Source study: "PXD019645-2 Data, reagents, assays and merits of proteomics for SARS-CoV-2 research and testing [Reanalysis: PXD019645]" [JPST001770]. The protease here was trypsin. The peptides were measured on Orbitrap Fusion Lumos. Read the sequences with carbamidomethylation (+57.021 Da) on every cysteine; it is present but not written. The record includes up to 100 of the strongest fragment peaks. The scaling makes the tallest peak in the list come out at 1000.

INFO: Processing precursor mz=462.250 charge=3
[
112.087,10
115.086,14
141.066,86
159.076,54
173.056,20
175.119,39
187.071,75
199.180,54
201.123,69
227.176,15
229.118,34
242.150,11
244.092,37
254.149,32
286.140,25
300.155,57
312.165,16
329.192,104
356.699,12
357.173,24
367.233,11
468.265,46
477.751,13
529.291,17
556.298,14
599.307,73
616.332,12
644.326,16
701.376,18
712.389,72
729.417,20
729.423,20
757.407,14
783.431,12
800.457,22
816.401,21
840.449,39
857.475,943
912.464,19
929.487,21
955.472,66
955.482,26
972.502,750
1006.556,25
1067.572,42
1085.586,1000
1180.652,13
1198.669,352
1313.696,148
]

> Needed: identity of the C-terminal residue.
It is arginine (R).

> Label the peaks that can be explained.
112.087 Imm-R-NH3 | 159.076 a2 | 173.056 DG internal | 175.119 y1 | 187.071 b2 | 199.180 IL-CO internal | 201.123 DI-CO internal | 227.176 IL internal | 229.118 DI internal | 242.150 GAL internal | 244.092 DGA internal | 286.140 LDG internal | 300.155 b3 | 312.165 y3-NH3 | 329.192 y3 | 356.699 y6-NH3++ | 357.173 LDGA internal | 468.265 y4-NH3 | 477.751 y9-H2O++ | 599.307 y5-NH3 | 616.332 y5 | 712.389 y6-NH3 | 729.417 y6 | 783.431 y7-NH3 | 800.457 y7 | 840.449 y8-NH3 | 857.475 y8 | 955.482 y9-NH3 | 972.502 y9 | 1067.572 y10-H2O | 1085.586 y10 | 1180.652 y11-H2O | 1198.669 y11 | 1313.696 y12

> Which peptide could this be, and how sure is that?
ADILDGALMRPGR (99%)

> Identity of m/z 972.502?
The signal at m/z 972.502 corresponds to y9, namely the last 9 residues (DGALMRPGR), charge 1+.

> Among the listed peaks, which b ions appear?
b2 and b3.

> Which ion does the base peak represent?
At m/z 1085.586: y10, corresponding to the last 10 residues (LDGALMRPGR), charge 1+.

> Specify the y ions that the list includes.
y1, y3, y5, y6, y7, y8, y9, y10, y11 and y12.